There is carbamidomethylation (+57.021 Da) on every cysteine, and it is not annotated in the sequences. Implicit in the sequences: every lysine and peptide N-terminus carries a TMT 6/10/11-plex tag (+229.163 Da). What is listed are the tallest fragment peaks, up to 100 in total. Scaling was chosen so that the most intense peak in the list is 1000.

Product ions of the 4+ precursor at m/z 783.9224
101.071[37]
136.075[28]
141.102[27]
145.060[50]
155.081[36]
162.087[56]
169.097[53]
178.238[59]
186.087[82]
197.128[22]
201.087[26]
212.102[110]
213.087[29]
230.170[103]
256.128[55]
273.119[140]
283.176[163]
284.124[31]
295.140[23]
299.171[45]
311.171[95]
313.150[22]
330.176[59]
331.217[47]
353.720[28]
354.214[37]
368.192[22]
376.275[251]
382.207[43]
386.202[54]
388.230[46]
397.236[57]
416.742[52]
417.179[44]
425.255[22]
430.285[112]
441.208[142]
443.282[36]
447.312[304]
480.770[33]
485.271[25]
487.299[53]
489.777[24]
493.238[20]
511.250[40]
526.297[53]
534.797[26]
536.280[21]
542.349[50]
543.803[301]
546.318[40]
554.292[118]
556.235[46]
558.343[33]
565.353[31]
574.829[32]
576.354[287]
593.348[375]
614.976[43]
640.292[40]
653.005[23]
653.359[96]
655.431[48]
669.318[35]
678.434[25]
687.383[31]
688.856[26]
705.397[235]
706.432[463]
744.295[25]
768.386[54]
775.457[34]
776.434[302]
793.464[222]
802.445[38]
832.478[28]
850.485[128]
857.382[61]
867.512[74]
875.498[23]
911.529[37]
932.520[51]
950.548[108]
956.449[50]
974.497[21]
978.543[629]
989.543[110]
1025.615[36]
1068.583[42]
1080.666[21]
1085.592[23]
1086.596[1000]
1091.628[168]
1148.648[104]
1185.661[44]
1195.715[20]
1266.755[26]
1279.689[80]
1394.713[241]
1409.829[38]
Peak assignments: 376.275: y1, 447.312: y2, 576.354: y3, 705.397: y4, 776.434: y5, 875.498: y6, 932.520: y7, 989.543: y8, 1086.596: y9, 543.803: y9^2+, 1185.661: y10, 331.217: b1, 430.285: b2, 593.348: b3, 706.432: b4, 793.464: b5, 850.485: b6, 978.543: b7, 1091.628: b8, 1148.648: b9, 1279.689: b10, 1394.713: b11, 558.343: y3-H2O, 687.383: y4-H2O, 1068.583: y9-H2O, 534.797: y9-H2O^2+, 775.457: b5-H2O, 832.478: b6-H2O, 565.353: a3, 678.434: a4, 950.548: a7, 141.102: internal PA-CO, 145.060: internal SG, 155.081: internal PG, 169.097: internal PA, 186.087: internal GQ, 197.128: internal VP, 201.087: internal AE, 212.102: internal PGG, 213.087: internal DP, 256.128: internal PAS, 273.119: internal SGQ, 284.124: internal DPA, 299.171: internal GQI, 311.171: internal VPGG, 313.150: internal PASG, 382.207: internal PGGVA, 386.202: internal ISGQ, 417.179: internal IGMD, 441.208: internal PASGQ, 511.250: internal PGGVAE, 554.292: internal PASGQL, 101.071: imm Q, 136.075: imm Y, 230.170: cleaved tag
Top hit: TVYISGQIGMDPASGQLVPGGVAEEAK
Conf.: 99%
Molecular formula: C132[13C]8H228N32[15N]2O44S | Error: +0.8 ppm | Share of listed intensity explained: 79% | Bonds covered: 21 of 26 | Species: Felis catus | Measured neutral mass: 3131.660 Da | Order not shown by the fragments: P12-L17

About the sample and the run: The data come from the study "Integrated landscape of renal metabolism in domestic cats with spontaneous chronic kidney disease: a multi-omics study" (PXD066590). Sample from Felis catus. The sample: material: kidney cortex. Proteolysis was carried out with trypsin. The mass spectrometer used for acquisition was Orbitrap Fusion Lumos.